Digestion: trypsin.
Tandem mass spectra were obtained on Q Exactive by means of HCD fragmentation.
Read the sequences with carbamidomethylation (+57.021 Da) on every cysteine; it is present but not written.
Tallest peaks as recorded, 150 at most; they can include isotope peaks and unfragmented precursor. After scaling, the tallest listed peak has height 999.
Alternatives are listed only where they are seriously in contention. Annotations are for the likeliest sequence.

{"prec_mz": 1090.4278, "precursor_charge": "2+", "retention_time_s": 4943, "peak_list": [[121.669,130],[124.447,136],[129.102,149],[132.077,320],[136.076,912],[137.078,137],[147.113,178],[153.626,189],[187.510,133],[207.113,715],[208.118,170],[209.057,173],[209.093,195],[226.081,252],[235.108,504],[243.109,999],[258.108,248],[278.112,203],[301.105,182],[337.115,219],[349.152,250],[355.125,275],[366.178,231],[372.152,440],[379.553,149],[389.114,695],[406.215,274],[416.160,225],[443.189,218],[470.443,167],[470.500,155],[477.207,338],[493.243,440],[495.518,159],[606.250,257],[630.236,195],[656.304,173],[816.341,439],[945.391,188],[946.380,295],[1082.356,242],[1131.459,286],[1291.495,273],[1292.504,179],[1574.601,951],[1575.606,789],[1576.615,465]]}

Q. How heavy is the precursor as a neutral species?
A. A neutral mass of 2178.841 Da follows from (m/z − 1.00728) × 2.

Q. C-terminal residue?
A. Residue: lysine (K).

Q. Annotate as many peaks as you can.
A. y1 +K 147.113; y3 +CV 406.215; y4 +S 493.243; y5 +Y 656.304; y6 +C 816.341; y7 +E 945.391; y8 +W 1131.459; y9 +C 1291.495; y12 +PDA 1574.601; b2 +AY 235.108; b3 +N 349.152; b4 +Q 477.207; b5 +E 606.250; y1-H2O 129.102; a2 207.113; int. NQ 243.109; int. QE 258.108; int. YN 278.112; int. NQE 372.152; int. PDACW 630.236; immonium Y 136.076; immonium Y iso1 137.078; a2 iso1 208.118; y9 iso1 1292.504; y12 iso1 1575.606; y12 iso2 1576.615

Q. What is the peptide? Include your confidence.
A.
#1 AYNQEPDACWECYSCVK (99%)

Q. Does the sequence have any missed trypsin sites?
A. Zero.

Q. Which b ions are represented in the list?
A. b2, b3, b4 and b5.